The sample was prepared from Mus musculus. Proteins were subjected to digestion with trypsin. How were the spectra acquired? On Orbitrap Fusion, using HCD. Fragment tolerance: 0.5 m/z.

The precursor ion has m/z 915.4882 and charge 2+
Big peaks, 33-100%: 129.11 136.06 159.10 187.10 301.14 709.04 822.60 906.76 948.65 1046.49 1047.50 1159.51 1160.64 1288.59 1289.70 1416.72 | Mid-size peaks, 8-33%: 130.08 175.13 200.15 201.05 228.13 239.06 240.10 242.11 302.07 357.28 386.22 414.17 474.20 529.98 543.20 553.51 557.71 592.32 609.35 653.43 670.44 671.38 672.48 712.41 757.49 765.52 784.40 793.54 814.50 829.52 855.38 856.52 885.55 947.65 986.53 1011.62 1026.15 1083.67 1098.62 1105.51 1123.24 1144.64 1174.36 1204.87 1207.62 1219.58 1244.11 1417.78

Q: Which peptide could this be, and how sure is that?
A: SVNIKEICWNLQNIR [firm]

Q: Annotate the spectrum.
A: 175.13 = y1; 187.10 = b2; 301.14 = b3; 386.22 = a4; 414.17 = b4; 653.43 = b6-H2O; 671.38 = b6; 709.04 = y11++; 757.49 = y6; 765.52 = y12++; 784.40 = b7; 822.60 = y13++; 906.76 = prec-H2O++; 1046.49 = y8; 1047.50 = y8 M+1; 1159.51 = y9; 1160.64 = y9 M+1; 1288.59 = y10; 1289.70 = y10 M+1; 1416.72 = y11; 1417.78 = y11 M+1

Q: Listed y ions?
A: y1, y6, y8, y9, y10, y11, y12 and y13.

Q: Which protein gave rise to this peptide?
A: Serrate RNA effector molecule homolog (Srrt, Q99MR6), residues 471 to 485.

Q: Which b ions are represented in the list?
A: b2, b3, b4, b6 and b7.

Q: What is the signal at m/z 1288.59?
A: mz=1288.59; ion=y10; description=the last 10 residues (EICWNLQNIR), charge 1+